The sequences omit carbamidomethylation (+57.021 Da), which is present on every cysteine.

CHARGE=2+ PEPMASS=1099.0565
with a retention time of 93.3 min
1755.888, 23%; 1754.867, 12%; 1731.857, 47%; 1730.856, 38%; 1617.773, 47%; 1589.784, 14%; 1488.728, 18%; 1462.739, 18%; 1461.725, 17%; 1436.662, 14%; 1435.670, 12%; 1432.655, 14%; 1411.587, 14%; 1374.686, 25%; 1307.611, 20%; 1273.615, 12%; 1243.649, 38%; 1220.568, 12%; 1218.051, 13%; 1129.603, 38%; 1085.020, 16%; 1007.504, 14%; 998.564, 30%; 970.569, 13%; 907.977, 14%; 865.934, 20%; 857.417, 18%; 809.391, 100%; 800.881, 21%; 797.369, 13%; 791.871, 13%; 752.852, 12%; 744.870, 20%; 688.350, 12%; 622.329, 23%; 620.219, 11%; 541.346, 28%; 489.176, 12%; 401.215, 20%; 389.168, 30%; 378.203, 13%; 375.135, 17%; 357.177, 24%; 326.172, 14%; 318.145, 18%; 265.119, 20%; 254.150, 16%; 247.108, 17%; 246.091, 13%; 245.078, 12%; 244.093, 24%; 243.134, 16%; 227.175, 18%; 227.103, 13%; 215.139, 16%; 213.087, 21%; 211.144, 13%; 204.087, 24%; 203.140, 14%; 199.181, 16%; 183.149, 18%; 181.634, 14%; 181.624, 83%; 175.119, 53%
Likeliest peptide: LGTIRPSSSVMNMNEIYTAL
P(correct): 90%
Modifications: none
Chemical formula: C94H157N25O31S2
Error: +3.0 ppm
Intensity explained: 45%
Protein: Tubulointerstitial nephritis antigen-like (Tinagl1, G3H1W4)
Protein's organism: Cricetulus griseus
Neutral mass: 2196.098 Da
Assignments: 203.140 y2, 254.150 b3-18, 357.177 internal NEI, 375.135 internal MNE, 378.203 internal IYT, 489.176 internal NMNE, 541.346 b5, 622.329 b12(2+), 744.870 b14(2+), 800.881 b15-17(2+), 809.391 b15(2+), 857.417 b16-17(2+), 865.934 b16(2+), 970.569 a10, 998.564 b10, 1129.603 b11, 1243.649 b12, 1374.686 b13, 1488.728 b14, 1589.784 a15, 1617.773 b15, 1730.856 b16, 1731.857 b16 isotope

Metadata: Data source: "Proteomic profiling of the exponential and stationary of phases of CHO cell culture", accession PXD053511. The biological source of the sample is Cricetulus griseus. Sample conditions: strain: CHO-K1GS (non-antibody producing); material: cell pellet; medium: CD FortiCHO with 4 mM L-glutamine; treatment: cycloheximide before harvest; dose: 100 µg/ml for 5 min; time: 96 h (exponential phase). The proteins were cleaved with trypsin. Acquired on Orbitrap Eclipse with HCD.